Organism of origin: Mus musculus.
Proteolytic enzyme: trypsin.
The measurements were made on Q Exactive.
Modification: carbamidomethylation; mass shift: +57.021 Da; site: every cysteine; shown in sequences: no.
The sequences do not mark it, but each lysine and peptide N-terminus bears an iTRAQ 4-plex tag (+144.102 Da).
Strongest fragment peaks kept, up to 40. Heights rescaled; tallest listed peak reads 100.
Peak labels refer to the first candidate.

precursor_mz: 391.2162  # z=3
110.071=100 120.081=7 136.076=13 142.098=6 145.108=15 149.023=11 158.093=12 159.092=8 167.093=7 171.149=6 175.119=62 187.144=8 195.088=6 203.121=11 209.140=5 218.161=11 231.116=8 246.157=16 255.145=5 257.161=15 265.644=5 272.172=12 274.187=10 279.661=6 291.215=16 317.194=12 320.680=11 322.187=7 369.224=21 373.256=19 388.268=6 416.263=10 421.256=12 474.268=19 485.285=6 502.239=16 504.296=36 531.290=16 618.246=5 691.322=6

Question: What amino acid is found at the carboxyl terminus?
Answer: R = arginine.

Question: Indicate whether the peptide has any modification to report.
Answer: None.

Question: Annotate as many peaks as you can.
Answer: H immonium at 110.071, y1 at 175.119, y4 at 504.296, y3 at 373.256, b3 at 474.268, b1 at 246.157, b4 at 531.290, y2-NH3 at 257.161, whole tag at 145.108, y1-NH3 at 158.093, int. MV-CO at 203.121, a1 at 218.161, y2 at 274.187, int. MV at 231.116, int. GH-CO at 167.093, int. GH at 195.088

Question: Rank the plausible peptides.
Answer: TLDGHMVVR, almost certain

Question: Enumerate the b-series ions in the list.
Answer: b1, b3 and b4.

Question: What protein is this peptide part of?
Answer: Neural cell adhesion molecule 1 (Ncam1, P13595), residues 355 to 363.

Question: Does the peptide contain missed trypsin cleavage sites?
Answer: There are none.